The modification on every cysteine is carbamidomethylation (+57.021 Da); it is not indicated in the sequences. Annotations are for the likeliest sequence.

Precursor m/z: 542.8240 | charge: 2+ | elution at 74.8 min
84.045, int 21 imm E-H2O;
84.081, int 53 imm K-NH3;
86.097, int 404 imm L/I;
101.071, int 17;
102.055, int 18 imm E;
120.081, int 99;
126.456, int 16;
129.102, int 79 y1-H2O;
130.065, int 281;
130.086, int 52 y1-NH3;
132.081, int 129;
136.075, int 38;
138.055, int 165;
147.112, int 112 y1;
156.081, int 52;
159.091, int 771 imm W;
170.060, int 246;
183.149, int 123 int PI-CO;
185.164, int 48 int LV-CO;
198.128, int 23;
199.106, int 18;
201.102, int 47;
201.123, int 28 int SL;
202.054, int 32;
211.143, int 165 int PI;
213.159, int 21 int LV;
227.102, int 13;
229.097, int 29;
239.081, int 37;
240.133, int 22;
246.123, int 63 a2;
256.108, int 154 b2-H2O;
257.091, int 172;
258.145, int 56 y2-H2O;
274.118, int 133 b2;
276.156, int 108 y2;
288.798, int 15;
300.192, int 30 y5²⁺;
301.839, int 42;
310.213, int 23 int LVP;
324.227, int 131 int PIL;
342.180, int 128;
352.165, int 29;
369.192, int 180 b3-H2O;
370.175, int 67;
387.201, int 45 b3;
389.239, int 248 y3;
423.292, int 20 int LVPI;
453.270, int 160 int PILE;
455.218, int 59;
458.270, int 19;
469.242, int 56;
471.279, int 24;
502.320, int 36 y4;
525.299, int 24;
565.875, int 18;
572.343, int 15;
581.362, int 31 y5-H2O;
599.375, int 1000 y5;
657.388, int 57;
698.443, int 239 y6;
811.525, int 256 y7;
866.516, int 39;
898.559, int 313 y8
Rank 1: WSLVPILEK - 0.99
PTMs: none
Chemical formula: C53H85N11O13
Precursor mass error: +0.6 ppm
Matched intensity: 72%
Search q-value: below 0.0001
From protein: Histidine kinase group protein (SMACR_02891, A0A8S8ZH53)
Location: 354-362
Measured neutral mass: 1083.633 Da
Residues the ladder does not order: none

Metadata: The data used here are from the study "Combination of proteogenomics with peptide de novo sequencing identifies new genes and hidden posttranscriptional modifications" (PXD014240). Sample: Sordaria macrospora. Experimental condition: strain: R19027 (wild type); genotype: wild type; genome: PRJNA391581; material: mycelium; time: 7 days; medium: BMM liquid medium; method: trypsin digestion, pH 8. Proteins were cut into peptides with trypsin.